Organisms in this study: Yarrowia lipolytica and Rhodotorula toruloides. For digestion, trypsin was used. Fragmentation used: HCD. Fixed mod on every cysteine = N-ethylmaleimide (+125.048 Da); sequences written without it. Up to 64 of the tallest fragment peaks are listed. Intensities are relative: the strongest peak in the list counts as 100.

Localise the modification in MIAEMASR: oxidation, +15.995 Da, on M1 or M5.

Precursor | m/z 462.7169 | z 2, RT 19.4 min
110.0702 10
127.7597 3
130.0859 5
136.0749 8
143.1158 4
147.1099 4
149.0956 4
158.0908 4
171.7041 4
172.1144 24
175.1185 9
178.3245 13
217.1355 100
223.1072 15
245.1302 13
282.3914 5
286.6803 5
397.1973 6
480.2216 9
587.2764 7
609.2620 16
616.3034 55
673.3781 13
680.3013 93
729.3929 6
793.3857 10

Looking at b2 at 245.1302, y5 at 609.2620 and y6 at 680.3013, the match is with M5, not with M1. M5 carries the modification: MIAEM[Oxidation]ASR.

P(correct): 99%
Peak labels: 175.1185 y1, 480.2216 y4, 609.2620 y5, 680.3013 y6, 793.3857 y7, 397.1973 y7^2, 245.1302 b2, 158.0908 y1-NH3, 616.3034 y6-CH4SO, 217.1355 a2